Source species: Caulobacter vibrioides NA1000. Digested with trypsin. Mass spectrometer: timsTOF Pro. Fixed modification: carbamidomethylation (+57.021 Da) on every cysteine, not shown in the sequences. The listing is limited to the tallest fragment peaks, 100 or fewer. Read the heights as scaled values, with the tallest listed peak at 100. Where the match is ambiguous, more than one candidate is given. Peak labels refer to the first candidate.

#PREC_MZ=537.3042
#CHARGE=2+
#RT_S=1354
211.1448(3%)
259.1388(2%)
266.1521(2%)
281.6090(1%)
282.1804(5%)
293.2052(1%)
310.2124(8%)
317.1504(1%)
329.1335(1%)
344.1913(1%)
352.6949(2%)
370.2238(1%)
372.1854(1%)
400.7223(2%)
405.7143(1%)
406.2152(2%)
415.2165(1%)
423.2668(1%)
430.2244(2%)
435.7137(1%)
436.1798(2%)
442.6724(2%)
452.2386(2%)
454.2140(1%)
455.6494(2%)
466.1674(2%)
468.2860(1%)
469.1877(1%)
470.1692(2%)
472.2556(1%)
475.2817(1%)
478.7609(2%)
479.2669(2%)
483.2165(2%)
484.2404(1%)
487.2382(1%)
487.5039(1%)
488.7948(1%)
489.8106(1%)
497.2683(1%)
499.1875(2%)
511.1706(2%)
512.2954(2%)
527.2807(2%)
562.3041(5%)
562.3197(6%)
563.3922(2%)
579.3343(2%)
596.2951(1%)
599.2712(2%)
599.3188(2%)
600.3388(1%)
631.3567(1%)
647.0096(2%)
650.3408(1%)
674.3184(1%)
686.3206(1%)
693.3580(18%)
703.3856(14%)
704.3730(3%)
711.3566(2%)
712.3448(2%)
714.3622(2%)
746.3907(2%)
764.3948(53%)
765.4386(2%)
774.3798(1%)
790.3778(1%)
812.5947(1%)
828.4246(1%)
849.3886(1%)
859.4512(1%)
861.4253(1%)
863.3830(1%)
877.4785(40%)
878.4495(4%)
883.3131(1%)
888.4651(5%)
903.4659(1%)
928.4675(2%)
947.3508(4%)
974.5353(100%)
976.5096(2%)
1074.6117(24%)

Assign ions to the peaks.
  475.2817 y4
  562.3197 y5
  693.3580 y6
  764.3948 y7
  877.4785 y8
  974.5353 y9
  310.2124 b3
  512.2954 b5
  599.3188 b6
  828.4246 b8
  746.3907 y7-H2O
  478.7609 y9-H2O++
  211.1448 internal-PI
  282.1804 internal-PIA

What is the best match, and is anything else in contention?
1) VPIAMSQTVK (0.99)

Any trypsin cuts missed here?
It has none.